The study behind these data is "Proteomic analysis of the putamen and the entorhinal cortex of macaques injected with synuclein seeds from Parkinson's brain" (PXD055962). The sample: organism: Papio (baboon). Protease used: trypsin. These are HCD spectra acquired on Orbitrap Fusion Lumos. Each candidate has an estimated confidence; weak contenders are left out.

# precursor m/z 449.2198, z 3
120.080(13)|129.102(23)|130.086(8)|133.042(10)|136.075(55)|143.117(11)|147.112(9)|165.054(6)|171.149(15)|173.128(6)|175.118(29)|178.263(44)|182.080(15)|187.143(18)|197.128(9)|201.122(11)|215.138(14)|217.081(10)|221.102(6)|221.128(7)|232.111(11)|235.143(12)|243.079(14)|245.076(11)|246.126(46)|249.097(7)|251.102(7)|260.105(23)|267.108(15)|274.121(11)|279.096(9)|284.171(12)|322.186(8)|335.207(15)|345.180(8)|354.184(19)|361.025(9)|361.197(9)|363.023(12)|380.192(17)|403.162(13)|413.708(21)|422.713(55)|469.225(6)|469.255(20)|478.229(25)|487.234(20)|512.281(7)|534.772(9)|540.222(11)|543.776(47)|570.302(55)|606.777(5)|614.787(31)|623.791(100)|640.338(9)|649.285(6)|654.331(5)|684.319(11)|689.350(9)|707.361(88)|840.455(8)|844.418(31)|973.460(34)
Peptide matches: {"VC(cam)IEHHTFFR": "high"}
Chemical formula: C61H88N18O15S | Monoisotopic mass: 1344.6397 Da | Error: -1.6 ppm | Backbone bonds with an ion: 9 of 9 | From protein: Erythrocyte membrane protein band 4.1 like 1 (EPB41L1, A0A2I3M5V1) | Order not shown by the fragments: none
Assignments: imm. F 120.080 | imm. C(cam) 133.042 | y1+ 175.118 | a2+ 232.111 | internal C(cam)I-CO 246.126 | internal EH-H2O 249.097 | b2+ 260.105 | internal EH 267.108 | internal C(cam)I 274.121 | y2+ 322.186 | y5-H2O++ 345.180 | y5++ 354.184 | internal IEH 380.192 | internal C(cam)IE 403.162 | y6-H2O++ 413.708 | y6++ 422.713 | y3+ 469.255 | y7-H2O++ 478.229 | y7++ 487.234 | y8-H2O++ 534.772 | internal C(cam)IEH 540.222 | y8++ 543.776 | y4+ 570.302 | y9-H2O++ 614.787 | y9++ 623.791 | y5-H2O+ 689.350 | y5+ 707.361 | y6+ 844.418 | y7+ 973.460